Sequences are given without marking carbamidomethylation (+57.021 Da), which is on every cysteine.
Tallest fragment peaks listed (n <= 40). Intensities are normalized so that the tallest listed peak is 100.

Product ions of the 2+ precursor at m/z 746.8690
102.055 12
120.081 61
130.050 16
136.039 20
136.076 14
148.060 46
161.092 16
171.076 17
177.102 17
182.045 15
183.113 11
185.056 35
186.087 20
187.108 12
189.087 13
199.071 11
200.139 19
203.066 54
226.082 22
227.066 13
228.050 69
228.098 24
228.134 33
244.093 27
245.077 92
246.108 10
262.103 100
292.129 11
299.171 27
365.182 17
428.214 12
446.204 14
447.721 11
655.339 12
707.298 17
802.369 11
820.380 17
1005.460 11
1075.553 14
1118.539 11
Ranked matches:
#1 TSGFAGADLANLINE: very high
Mods: none
Theoretical neutral mass: 1491.7205 Da
Precursor error: +1.9 ppm
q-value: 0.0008
Observed mass: 1491.723 Da
Termini: one end was not made by the enzyme
Order not fixed by the main ion series: T1-S2, F4-D8, A10-N11
Assignments: y1 148.060 | y2 262.103 | b2 189.087 | b3 246.108 | b8 707.298 | b9 820.380 | b11 1005.460 | b12 1118.539 | y1-H2O 130.050 | y2-H2O 244.093 | y2-NH3 245.077 | y6-H2O 655.339 | b2-H2O 171.076 | b3-H2O 228.098 | b5-H2O 446.204 | b9-H2O 802.369 | a2 161.092 | internal-AN 186.087 | internal-NL-CO 200.139 | internal-NL 228.134 | internal-SGF 292.129 | internal-LAN 299.171 | Imm-E 102.055 | Imm-F 120.081

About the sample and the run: Sample from Synechococcus elongatus PCC 7942 = FACHB-805. Recorded for this sample: strain: PCC 7942; material: isolated thylakoid membranes; genotype: wild type; medium: BG11; treatment: growth light (40 µmol photons m-2 s-1); time: 14 days. The digestion used trypsin. Instrument of acquisition: Q Exactive.